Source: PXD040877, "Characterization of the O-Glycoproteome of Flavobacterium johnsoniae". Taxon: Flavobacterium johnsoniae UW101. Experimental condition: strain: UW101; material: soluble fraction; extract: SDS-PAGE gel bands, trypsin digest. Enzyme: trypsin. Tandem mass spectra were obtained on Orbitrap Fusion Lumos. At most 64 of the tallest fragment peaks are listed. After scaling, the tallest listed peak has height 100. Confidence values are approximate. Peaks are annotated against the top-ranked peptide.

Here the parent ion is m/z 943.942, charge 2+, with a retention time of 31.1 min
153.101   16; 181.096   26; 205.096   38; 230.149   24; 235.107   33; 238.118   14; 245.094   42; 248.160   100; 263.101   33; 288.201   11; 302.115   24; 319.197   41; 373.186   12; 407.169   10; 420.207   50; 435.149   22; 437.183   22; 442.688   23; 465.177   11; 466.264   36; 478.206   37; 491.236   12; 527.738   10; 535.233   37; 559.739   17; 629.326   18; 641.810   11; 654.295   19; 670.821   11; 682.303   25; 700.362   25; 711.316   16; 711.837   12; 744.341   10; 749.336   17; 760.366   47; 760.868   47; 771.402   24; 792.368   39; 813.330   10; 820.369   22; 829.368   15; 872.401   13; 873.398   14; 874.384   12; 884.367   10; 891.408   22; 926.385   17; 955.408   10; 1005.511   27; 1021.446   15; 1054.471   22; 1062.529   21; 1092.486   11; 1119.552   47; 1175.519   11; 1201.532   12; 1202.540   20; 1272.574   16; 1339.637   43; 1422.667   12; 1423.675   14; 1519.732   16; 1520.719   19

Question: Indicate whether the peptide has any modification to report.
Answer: Yes - oxidation on M5.

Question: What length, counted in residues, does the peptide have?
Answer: 18 residues long.

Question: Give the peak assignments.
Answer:
248.160 → y2
319.197 → y3
466.264 → y4
629.326 → y5
700.362 → y6
771.402 → y7
1005.511 → y9
1062.529 → y10
1119.552 → y11
641.810 → y12(2+)
1339.637 → y13
792.368 → y15(2+)
205.096 → b2
711.316 → b14(2+)
820.369 → b16(2+)
230.149 → y2-H2O
1422.667 → y14-CH4SO
1519.732 → y15-CH4SO
760.366 → y15-CH4SO(2+)
302.115 → internal PM[Oxidation]G
465.177 → internal PM[Oxidation]GY
760.868 → y15-CH4SO(2+) 13C
1423.675 → y14-CH4SO 13C

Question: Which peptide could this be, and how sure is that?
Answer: FGVPM[Oxidation]GYGGPHAAYFATK
Match confidence: 99%
Next best: nothing close

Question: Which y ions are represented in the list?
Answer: y2, y3, y4, y5, y6, y7, y9, y10, y11, y12, y13 and y15.

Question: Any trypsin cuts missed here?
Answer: No, none.

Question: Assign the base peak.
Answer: m/z 248.160, ion y2, the last 2 residues (TK), charge 1+.